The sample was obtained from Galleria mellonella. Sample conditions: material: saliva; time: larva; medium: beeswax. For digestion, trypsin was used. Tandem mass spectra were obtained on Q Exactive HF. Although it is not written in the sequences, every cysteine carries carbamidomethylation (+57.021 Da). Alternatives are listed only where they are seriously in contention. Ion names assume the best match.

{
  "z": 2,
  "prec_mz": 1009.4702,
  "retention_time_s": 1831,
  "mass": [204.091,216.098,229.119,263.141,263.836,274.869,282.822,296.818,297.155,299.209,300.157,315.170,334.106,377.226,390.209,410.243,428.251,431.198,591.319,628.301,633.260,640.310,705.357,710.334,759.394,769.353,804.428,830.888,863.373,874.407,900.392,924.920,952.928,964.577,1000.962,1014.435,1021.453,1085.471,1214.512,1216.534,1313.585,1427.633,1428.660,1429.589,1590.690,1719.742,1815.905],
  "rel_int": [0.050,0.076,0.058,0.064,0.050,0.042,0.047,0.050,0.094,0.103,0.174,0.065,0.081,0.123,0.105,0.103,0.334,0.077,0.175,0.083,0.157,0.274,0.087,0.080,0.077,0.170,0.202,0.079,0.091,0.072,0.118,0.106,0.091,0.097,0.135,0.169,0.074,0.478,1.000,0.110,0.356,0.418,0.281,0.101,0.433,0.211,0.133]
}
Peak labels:
ion	m/z
y3+ +TNR	390.21
y5+ +SY	640.31
y6+ +E	769.35
y7+ +M	900.39
y8+ +N	1014.44
y9+ +A	1085.47
y10+ +E	1214.51
y11+ +V	1313.59
y12+ +N	1427.63
y13+ +Y	1590.69
y14+ +E	1719.74
y16++ +GK	952.93
b3+ +IGK	299.21
b4+ +E	428.25
b5+ +Y	591.32
b6+ +N	705.36
b7+ +V	804.43
b4-H2O+	410.24
precursor-NH3++	1000.96
int TN	216.10
int VE	229.12
int GKE-H2O	297.16
int VEA	300.16
int GKE	315.17
Peptide: IGKEYNVEANMESYTNR, very high, 99%
Mods: none; Elemental formula: C85H132N24O31S; Calculated mass: 2016.9211 Da; Error: +2.3 ppm; Cleavages seen: 12 of 16; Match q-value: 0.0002; Protein match: Arylphorin (LOC113516268, Q24995); Position in protein: 60-76; Residues the ladder does not order: G2-K3, S13-Y14, T15-R17